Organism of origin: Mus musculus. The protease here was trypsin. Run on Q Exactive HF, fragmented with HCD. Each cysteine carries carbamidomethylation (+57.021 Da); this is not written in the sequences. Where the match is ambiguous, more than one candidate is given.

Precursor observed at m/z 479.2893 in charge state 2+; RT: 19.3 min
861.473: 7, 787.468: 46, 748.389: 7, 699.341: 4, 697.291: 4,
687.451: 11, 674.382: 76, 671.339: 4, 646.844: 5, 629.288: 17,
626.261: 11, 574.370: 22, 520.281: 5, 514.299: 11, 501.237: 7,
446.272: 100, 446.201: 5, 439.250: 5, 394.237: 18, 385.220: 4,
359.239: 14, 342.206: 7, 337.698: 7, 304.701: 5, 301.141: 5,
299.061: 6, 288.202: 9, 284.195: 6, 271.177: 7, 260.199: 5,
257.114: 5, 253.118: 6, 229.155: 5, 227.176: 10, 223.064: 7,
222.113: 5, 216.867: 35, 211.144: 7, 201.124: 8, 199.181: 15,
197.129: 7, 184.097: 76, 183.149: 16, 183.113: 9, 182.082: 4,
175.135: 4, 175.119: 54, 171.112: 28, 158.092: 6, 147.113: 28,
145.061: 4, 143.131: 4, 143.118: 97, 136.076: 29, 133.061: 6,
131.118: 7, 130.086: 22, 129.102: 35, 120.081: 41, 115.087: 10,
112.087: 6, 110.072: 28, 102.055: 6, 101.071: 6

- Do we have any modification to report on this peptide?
  Yes, namely succinylation on K4.

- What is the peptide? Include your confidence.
  * GLIK[Succinyl]SAIR 0.99

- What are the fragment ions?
  112.09 Imm-R-NH3
143.12 a2
158.09 y1-NH3
171.11 b2
175.12 y1
199.18 int. LI-CO
227.18 int. LI
271.18 y2-NH3
284.20 b3
288.20 y2
337.70 y5^2
359.24 y3
394.24 y6^2
446.27 y4
674.38 y5
787.47 y6

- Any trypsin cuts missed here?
  Zero.

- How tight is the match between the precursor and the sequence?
  From the calculated m/z, 479.2900, an error of -1.5 ppm follows.